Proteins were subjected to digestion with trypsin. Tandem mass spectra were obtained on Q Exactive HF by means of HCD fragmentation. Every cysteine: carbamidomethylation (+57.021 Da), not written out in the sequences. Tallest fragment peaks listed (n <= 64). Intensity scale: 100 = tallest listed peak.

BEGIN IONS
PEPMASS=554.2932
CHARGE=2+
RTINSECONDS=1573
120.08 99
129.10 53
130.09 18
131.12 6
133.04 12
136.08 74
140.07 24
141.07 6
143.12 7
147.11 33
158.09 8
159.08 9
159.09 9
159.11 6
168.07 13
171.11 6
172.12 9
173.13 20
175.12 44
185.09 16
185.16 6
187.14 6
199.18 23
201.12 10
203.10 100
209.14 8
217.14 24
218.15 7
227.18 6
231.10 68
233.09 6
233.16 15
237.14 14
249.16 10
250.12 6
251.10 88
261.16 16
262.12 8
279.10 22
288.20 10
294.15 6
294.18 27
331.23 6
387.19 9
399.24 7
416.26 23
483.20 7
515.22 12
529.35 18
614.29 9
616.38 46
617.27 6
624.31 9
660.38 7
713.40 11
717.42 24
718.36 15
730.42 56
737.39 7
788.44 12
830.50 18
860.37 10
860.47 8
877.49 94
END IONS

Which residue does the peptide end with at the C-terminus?
Residue: arginine (R).

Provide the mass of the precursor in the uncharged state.
Neutral mass = 2 × (m/z − 1.00728) = 1106.572 Da.

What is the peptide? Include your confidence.
TEFNSIQLR, probability 99%

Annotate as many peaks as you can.
| m/z | ion |
|---|---|
| 203.10 | a2 |
| 120.08 | imm. F |
| 877.49 | y7 |
| 231.10 | b2 |
| 730.42 | y6 |
| 616.38 | y5 |
| 175.12 | y1 |
| 416.26 | y3 |
| 173.13 | SI-CO internal |
| 529.35 | y4 |
| 713.40 | y6-NH3 |
| 288.20 | y2 |
| 201.12 | SI internal |
| 158.09 | y1-NH3 |
| 399.24 | y3-NH3 |

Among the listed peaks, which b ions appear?
b2.

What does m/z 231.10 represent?
m/z 231.10 is assigned as b2, that is, the first 2 residues (TE), charge 1+.

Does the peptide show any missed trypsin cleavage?
Zero missed sites.

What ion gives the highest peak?
Ion a2 is the peak at m/z 203.10: the first 2 residues (TE), charge 1+, minus CO.